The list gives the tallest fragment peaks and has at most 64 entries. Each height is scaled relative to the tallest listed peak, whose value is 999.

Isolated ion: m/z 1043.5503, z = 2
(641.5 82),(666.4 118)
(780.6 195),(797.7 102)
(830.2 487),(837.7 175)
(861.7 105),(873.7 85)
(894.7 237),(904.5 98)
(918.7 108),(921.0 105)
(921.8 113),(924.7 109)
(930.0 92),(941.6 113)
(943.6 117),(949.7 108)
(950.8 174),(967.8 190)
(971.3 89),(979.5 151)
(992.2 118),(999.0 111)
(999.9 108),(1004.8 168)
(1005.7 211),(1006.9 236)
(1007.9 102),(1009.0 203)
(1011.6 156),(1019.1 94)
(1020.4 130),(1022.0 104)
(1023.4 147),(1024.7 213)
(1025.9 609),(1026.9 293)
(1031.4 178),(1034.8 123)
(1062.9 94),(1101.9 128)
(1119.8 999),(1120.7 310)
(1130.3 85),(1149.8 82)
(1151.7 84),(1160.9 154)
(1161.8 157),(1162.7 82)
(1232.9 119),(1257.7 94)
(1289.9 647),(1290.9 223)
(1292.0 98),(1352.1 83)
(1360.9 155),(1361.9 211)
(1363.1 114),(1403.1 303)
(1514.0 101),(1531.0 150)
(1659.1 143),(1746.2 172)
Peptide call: QVLSQQLGIGGSGSGGGANLSAK
Posterior probability: 99%
Chemical formula: C86H148N28O32
Theoretical neutral mass: 2085.0814 Da
Share of listed intensity explained: 50%
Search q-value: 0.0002
Taxon: Selaginella moellendorffii
Measured neutral mass: 2085.086 Da
Order taken from the database: Q1-L3, S14-K23
Identified fragments: 861.7 is y10 | 918.7 is y11 | 1005.7 is y12 | 1062.9 is y13 | 1119.8 is y14 | 1232.9 is y15 | 1289.9 is y16 | 1403.1 is y17 | 1531.0 is y18 | 1659.1 is y19 | 830.2 is y19^2 | 1746.2 is y20 | 873.7 is y20^2 | 797.7 is b7 | 967.8 is b9 | 1024.7 is b10 | 1514.0 is y18-NH3 | 780.6 is b7-NH3 | 837.7 is b8-NH3 | 949.7 is b9-H2O | 950.8 is b9-NH3 | 1151.7 is b12-NH3 | 1034.8 is prec-H2O^2 | 1120.7 is y14 iso1 | 1290.9 is y16 iso1

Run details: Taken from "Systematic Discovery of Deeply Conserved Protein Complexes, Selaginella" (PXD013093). The sample was taken from Selaginella moellendorffii. The enzyme used for digestion was trypsin. Instrument used: Orbitrap Fusion Lumos. Fragment m/z values are accurate only to about 0.5.